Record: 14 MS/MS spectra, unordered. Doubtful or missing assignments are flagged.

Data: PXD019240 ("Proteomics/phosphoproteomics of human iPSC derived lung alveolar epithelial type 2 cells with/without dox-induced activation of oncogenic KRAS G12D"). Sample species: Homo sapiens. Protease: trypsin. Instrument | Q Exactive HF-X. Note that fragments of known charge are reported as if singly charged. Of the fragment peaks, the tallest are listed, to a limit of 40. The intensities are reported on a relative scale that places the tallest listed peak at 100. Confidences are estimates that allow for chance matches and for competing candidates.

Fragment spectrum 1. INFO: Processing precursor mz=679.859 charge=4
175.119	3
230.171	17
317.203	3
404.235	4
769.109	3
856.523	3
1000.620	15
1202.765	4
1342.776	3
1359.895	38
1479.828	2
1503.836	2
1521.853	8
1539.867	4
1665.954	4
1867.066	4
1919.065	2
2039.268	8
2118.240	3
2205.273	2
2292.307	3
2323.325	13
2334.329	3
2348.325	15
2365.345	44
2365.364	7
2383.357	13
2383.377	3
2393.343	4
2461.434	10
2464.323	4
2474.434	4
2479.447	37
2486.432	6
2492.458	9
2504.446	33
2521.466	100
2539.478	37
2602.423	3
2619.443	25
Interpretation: (tmt)-SSPAAK(tmt)PGSTPS(ph)RPSS(ph)AK(tmt)R
Match confidence: 40%
Lower-ranked matches: (tmt)-SSPAAK(tmt)PGSTPS(ph)RPS(ph)SAK(tmt)R (30%)
Neutral mass: 2715.407 Da
What each peak is for the first candidate:
175.119	y1
230.171	whole tag
317.203	b1
404.235	b2
856.523	y6-H3PO4
1000.620	b6
1342.776	b10

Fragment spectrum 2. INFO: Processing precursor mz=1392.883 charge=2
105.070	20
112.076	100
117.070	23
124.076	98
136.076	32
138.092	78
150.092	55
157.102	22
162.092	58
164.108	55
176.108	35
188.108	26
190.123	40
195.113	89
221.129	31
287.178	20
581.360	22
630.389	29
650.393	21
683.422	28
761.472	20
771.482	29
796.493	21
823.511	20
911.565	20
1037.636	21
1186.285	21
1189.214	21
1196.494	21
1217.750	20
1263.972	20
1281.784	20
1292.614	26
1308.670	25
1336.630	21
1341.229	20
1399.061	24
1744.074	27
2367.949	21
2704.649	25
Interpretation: not identified
Neutral mass: 2783.751 Da

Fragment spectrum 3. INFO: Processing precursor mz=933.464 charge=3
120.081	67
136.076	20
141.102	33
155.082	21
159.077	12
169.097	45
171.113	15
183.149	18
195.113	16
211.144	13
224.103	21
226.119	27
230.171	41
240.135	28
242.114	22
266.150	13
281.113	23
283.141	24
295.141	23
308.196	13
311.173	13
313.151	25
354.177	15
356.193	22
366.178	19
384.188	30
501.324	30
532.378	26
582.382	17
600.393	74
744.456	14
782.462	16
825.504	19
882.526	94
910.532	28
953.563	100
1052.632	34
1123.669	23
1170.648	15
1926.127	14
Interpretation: not identified
Neutral mass: 2797.370 Da

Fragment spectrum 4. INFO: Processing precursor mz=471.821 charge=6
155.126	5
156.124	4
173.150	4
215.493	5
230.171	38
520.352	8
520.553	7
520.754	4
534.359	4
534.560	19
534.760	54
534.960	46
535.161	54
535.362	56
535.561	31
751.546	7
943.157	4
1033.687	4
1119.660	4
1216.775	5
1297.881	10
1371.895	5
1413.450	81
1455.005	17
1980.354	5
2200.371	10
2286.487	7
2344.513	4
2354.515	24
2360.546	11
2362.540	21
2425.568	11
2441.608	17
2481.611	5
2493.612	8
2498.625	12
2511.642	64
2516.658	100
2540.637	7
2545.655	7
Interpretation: (tmt)-ATK(tmt)SPAK(tmt)PK(tmt)AVK(tmt)PK(tmt)
Match confidence: 50%
Lower-ranked matches: n/a
Neutral mass: 2824.882 Da
What each peak is:
230.171	whole tag
1371.895	b7
1413.450	precursor^2
1455.005	y7
1980.354	y10

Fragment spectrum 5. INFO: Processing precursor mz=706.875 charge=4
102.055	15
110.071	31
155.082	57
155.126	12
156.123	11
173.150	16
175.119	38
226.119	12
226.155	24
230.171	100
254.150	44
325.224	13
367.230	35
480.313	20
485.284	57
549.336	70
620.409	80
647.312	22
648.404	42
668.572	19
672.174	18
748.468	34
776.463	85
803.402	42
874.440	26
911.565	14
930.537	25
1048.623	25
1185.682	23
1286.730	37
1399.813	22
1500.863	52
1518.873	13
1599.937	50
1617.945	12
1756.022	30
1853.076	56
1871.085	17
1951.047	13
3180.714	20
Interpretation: (tmt)-HLS(ph)VGAPGVVTITHHK(tmt)S(ph)PAAAR
Match confidence: 99%
Lower-ranked matches: n/a
Cleavages seen: 7 of 21 | Neutral mass: 2823.471 Da
What each peak is:
110.071	imm(H)
155.082	internal PG
175.119	y1
226.119	internal GAP
230.171	whole tag
254.150	internal PGV
367.230	b1
480.313	b2
485.284	y5
549.336	b3-H3PO4
647.312	b3
648.404	b4-H3PO4
776.463	b6-H3PO4
803.402	b5
874.440	b6
911.565	y7-H3PO4
930.537	b8-H3PO4
1048.623	y8-H3PO4
1185.682	y9-H3PO4
1286.730	y10-H3PO4
1399.813	y11-H3PO4
1500.863	y12-H3PO4
1599.937	y13-H3PO4
1756.022	y15-H3PO4
1853.076	y16-H3PO4
1951.047	y16

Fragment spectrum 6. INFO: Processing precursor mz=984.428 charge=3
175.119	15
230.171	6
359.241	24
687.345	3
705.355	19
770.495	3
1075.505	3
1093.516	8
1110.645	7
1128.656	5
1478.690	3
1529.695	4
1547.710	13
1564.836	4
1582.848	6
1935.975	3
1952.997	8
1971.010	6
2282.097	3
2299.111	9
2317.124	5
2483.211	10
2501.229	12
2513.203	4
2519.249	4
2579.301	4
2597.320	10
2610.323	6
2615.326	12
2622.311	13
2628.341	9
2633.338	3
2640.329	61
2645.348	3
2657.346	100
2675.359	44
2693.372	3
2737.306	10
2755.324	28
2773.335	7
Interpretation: not identified
Neutral mass: 2950.262 Da

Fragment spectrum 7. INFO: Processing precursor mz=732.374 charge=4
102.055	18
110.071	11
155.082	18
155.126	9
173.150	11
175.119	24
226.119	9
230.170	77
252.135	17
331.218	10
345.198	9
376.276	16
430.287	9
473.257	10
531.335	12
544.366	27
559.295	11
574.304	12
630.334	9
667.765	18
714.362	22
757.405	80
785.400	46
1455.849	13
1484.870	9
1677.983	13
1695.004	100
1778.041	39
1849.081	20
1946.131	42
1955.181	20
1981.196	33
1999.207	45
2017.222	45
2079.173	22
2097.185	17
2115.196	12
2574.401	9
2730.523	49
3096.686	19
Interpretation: (tmt)-DQTAS(ph)APAT(ph)PLVNK(tmt)HRPTFTR
Match confidence: 98%
Lower-ranked matches: n/a
Cleavages seen: 6 of 20 | Neutral mass: 2925.467 Da
What each peak is:
110.071	imm(H)
175.119	y1
230.170	whole tag
345.198	b1
473.257	b2
574.304	b3
714.362	b5-H3PO4
785.400	b6-H3PO4
1484.870	y10
1677.983	y12-NH3
1695.004	y12
1778.041	y13-H3PO4
1849.081	y14-H3PO4
1946.131	y15-H3PO4

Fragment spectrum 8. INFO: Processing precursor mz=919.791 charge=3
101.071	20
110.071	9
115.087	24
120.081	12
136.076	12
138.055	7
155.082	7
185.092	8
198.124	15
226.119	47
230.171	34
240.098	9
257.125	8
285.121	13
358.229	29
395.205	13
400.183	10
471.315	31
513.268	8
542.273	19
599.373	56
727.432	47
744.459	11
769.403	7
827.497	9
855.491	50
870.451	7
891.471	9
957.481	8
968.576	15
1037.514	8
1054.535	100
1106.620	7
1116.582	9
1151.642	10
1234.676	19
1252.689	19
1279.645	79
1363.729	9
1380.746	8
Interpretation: (tmt)-QLQQQLS(ph)NTQPQPSTNIFGRY
Match confidence: 80%
Lower-ranked matches: (tmt)-QLQQQLSNT(ph)QPQPSTNIFGRY (15%)
Neutral mass: 2756.351 Da
What each peak is for the first candidate:
101.071	imm(Q)
120.081	imm(F)
136.076	imm(Y)
185.092	internal PS
198.124	internal QP-CO
226.119	internal QP
230.171	whole tag
257.125	internal QQ
358.229	b1
395.205	y3
400.183	internal PSTN
471.315	b2
513.268	internal PSTNI
542.273	y4
599.373	b3
727.432	b4
769.403	y6
827.497	a5
855.491	b5
870.451	y7
957.481	y8
968.576	b6
1037.514	y9-NH3
1054.535	y9
1151.642	b8-H3PO4
1252.689	b9-H3PO4
1279.645	y11
1380.746	b10-H3PO4

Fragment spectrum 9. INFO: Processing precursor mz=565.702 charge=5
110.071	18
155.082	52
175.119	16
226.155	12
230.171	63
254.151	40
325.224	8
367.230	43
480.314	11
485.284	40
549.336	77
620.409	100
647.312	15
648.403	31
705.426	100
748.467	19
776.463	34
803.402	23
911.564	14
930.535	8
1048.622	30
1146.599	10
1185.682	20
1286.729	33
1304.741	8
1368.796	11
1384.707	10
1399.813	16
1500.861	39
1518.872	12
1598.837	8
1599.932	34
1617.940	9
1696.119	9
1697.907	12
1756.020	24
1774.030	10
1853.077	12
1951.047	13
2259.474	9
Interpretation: (tmt)-HLS(ph)VGAPGVVTITHHK(tmt)S(ph)PAAAR
Match confidence: 99%
Lower-ranked matches: n/a
Cleavages seen: 11 of 21 | Neutral mass: 2823.474 Da
What each peak is:
110.071	imm(H)
155.082	internal PG
175.119	y1
230.171	whole tag
254.151	internal PGV
367.230	b1
480.314	b2
485.284	y5
549.336	b3-H3PO4
647.312	b3
648.403	b4-H3PO4
705.426	b5-H3PO4
776.463	b6-H3PO4
803.402	b5
911.564	y7-H3PO4
930.535	b8-H3PO4
1048.622	y8-H3PO4
1146.599	y8
1185.682	y9-H3PO4
1286.729	y10-H3PO4
1384.707	y10
1399.813	y11-H3PO4
1500.861	y12-H3PO4
1598.837	y12
1599.932	y13-H3PO4
1697.907	y13
1756.020	y15-H3PO4
1853.077	y16-H3PO4
1951.047	y16

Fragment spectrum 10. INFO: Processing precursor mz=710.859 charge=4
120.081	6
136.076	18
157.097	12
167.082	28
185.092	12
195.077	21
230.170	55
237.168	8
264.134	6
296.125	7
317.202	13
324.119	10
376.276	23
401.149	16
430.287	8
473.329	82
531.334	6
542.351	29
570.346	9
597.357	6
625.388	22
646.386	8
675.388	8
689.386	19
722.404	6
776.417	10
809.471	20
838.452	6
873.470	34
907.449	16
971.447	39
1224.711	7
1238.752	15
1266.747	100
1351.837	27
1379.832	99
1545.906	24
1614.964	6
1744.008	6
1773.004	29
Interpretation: (tmt)-SLTGSYAK(tmt)LPS(ph)PEPSM(ox)S(ph)PK(tmt)
Match confidence: 99%
Lower-ranked matches: n/a
Cleavages seen: 10 of 18 | Neutral mass: 2839.407 Da
What each peak is:
136.076	imm(Y)
157.097	internal PS-CO
167.082	internal PS-H2O
185.092	internal PS
230.170	whole tag
237.168	y2^2
317.202	b1
376.276	y1
430.287	b2
473.329	y2
531.334	b3
542.351	y3-H3PO4
570.346	b4-H2O
675.388	b5
689.386	y4-H3PO4
776.417	y5-H3PO4
838.452	b6
873.470	y6-H3PO4
907.449	y6-CH4SO
971.447	y6
1238.752	a8
1266.747	b8
1351.837	a9
1379.832	b9
1545.906	b11-H3PO4

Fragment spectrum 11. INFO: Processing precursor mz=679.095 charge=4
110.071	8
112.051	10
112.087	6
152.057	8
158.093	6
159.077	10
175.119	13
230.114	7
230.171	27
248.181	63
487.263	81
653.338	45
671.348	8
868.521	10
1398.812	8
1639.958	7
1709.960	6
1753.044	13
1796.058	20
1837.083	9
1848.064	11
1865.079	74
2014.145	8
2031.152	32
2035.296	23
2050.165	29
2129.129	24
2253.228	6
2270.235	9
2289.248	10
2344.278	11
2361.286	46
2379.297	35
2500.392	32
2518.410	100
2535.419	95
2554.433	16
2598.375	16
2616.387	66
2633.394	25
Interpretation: (tmt)-SAAAK(tmt)THTTALAGRS(ph)PS(ph)PASGR
Match confidence: 85%
Lower-ranked matches: n/a
Cleavages seen: 5 of 21 | Neutral mass: 2712.351 Da
What each peak is:
110.071	imm(H)
112.087	imm(R-NH3)
158.093	y1-NH3
175.119	y1
230.171	whole tag
487.263	y5
653.338	y7-H3PO4
1398.812	b10
1639.958	b13
1796.058	b14
1865.079	b15-H3PO4
2129.129	b17-H3PO4

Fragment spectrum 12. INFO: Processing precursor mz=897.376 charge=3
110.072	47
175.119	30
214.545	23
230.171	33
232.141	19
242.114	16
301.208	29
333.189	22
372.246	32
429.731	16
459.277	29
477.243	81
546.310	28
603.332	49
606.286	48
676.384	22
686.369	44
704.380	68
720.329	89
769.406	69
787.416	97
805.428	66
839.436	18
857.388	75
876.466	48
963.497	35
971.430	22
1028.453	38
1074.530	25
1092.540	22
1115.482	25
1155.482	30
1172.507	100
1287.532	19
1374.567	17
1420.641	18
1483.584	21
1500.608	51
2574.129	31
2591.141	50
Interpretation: (tmt)-AASSGTTASEGS(ph)SDGSGNHNEGSTGR
Match confidence: 90%
Lower-ranked matches: (tmt)-AASSGTTASEGSS(ph)DGSGNHNEGSTGR (10%)
Cleavages seen: 23 of 25 | Neutral mass: 2689.106 Da
What each peak is for the first candidate:
110.072	imm(H)
175.119	y1
230.171	whole tag
232.141	y2
301.208	b1
333.189	y3
372.246	b2
459.277	b3
477.243	y5
546.310	b4
603.332	b5
606.286	y6
676.384	a6
686.369	b6-H2O
704.380	b6
720.329	y7
787.416	b7-H2O
805.428	b7
857.388	y8
876.466	b8
963.497	b9
971.430	y9
1028.453	y10
1074.530	b10-H2O
1092.540	b10
1115.482	y11
1155.482	y12-NH3
1172.507	y12
1287.532	y13
1374.567	y14
1420.641	b14-H3PO4
1500.608	b14-H2O

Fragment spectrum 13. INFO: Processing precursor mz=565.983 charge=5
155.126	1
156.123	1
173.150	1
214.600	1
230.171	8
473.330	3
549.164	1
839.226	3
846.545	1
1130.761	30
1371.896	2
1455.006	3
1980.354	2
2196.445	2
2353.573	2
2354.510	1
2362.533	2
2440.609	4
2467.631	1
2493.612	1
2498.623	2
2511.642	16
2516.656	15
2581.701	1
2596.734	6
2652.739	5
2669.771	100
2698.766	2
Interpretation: (tmt)-ATK(tmt)SPAK(tmt)PK(tmt)AVK(tmt)PK(tmt)
Match confidence: 60%
Lower-ranked matches: n/a
Neutral mass: 2824.879 Da
What each peak is:
230.171	whole tag
473.330	y2
846.545	b4
1371.896	b7
1455.006	y7
1980.354	y10
2353.573	b12

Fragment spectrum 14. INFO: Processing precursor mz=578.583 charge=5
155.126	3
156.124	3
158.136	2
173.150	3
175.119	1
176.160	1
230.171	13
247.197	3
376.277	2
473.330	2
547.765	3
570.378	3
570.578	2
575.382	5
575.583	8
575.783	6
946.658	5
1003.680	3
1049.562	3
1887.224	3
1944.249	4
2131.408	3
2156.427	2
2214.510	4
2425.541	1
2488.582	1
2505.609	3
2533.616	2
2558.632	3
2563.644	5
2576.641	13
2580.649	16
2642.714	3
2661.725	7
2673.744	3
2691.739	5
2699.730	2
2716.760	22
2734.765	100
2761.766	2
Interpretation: unassigned
Neutral mass: 2887.879 Da